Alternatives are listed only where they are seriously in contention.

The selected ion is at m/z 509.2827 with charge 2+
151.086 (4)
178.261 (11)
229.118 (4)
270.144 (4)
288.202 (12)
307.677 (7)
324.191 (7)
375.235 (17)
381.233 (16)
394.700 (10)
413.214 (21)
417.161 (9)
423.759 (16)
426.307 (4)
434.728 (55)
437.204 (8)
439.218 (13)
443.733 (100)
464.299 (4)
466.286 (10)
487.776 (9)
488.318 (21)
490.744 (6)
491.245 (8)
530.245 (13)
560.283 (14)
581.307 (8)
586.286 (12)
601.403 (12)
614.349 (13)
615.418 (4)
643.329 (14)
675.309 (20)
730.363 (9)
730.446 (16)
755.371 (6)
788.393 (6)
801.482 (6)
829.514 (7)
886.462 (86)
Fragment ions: 288.202 y2, 375.235 y3, 417.161 b4, 434.728 b8-18^2, 443.733 b8^2, 488.318 y4, 530.245 b5, 601.403 y5, 643.329 b6, 730.363 b7, 730.446 y6, 801.482 y7, 886.462 b8
Possible identities:
1. DTAEILSRL - 99%
Modifications: none
Elemental formula: C43H76N12O16
Monoisotopic mass: 1016.5502 Da
Precursor mass error: +0.6 ppm
Explained intensity: 59%
Backbone bonds with an ion: 7 of 8
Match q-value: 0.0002
Taxon: Homo sapiens
Precursor neutral mass: 1016.551 Da
Order not fixed by the main ion series: D1-T2
Looks chimeric with: EVIDFSHGL, 2+, precursor 508.76. Ions: 229.118 b2, 413.214 y4, 560.283 y5, 675.309 y6, 788.393 y7

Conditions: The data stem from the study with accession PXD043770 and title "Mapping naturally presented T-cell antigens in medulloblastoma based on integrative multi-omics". Sampled organism(s): Homo sapiens. The sample: material: brain tumor tissue; clinical group: medulloblastoma; extract: HLA class I immunoprecipitation (W6/32). Digestion enzyme: none used. Peptides were fragmented with CID and the spectra were recorded on Orbitrap Fusion Lumos.